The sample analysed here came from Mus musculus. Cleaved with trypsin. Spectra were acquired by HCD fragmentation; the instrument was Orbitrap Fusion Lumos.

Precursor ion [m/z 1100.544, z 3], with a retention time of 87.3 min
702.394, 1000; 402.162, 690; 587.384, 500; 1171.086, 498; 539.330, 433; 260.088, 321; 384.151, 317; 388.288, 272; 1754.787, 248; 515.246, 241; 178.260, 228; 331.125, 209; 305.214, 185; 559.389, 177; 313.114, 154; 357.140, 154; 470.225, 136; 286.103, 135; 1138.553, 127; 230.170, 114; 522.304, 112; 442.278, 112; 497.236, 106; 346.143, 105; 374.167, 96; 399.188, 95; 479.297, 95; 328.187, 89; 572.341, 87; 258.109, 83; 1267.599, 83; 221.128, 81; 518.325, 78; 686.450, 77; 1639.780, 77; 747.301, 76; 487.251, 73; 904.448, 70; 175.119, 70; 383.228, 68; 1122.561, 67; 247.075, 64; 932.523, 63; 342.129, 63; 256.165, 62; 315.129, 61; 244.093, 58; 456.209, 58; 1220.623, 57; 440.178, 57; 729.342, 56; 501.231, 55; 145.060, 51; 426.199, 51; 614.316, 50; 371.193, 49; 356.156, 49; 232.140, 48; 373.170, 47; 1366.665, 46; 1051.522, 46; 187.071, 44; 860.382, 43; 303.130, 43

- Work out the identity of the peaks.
  175.119: y1+ +R; 232.140: y2+ +G; 442.278: y4+ +PL; 539.330: y5+ +P; 702.394: y6+ +Y; 904.448: y8+ +SD; 1051.522: y9+ +F; 1138.553: y10+ +S; 1267.599: y11+ +E; 1366.665: y12+ +V; 1754.787: y15+ +PMC[+57.0215]; 1122.561: y17++ +GK[+304.2071]; 1171.086: y18++ +P; 1220.623: y19++ +V; 145.060: b2+ +SG; 260.088: b3+ +D; 331.125: b4+ +A; 402.162: b5+ +A; 515.246: b6+ +I; 614.316: b7+ +V; 729.342: b8+ +D; 860.382: b9+ +M; 522.304: y5-NH3+; 313.114: b4-H2O+; 384.151: b5-H2O+; 497.236: b6-H2O+; 303.130: a4+; 374.167: a5+; 487.251: a6+; 187.071: internal DA; 244.093: internal GDA; 247.075: internal DM; 256.165: internal AAI; 258.109: internal DAA; 315.129: internal GDAA; 328.187: internal IVD; 346.143: internal VDM; 371.193: internal DAAI; 587.384: internal PGK[+304.2071]; 686.450: internal VPGK[+304.2071]; 305.214: cleaved tag

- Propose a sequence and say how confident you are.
  1) SGDAAIVDMVPGK[+304.2071]PMC[+57.0215]VESFSDYPPLGR (0.99)